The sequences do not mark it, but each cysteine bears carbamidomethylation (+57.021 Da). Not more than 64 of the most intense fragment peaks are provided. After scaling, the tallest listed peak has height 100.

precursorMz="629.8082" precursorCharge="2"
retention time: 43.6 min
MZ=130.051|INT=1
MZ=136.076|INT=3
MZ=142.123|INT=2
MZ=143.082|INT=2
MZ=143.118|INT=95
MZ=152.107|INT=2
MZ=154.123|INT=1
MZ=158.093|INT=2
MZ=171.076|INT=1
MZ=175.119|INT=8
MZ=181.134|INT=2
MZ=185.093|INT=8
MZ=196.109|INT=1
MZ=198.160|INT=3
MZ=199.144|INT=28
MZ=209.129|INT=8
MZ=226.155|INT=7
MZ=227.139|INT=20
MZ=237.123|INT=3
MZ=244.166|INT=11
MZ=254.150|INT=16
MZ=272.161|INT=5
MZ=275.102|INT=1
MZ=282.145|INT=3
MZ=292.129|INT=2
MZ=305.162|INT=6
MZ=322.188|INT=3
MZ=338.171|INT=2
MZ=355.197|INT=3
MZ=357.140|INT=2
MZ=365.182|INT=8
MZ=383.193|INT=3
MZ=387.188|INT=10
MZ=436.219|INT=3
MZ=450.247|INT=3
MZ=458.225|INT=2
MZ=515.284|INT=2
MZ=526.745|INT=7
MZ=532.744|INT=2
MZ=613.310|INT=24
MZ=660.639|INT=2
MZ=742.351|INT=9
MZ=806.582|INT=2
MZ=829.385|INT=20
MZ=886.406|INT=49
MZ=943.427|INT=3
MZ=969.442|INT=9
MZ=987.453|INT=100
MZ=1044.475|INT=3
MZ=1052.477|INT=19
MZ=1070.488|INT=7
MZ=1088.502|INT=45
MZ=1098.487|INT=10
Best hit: unidentified
Measured neutral mass: 1257.602 Da

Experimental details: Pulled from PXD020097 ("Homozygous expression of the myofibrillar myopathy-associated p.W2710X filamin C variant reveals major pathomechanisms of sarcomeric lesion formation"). Taxonomy: Mus musculus. Conditions of this sample: material: soleus muscle fiber sarcoplasm, laser-microdissected; extract: tryptic digest. The proteins had been digested by trypsin. Spectra from Q Exactive.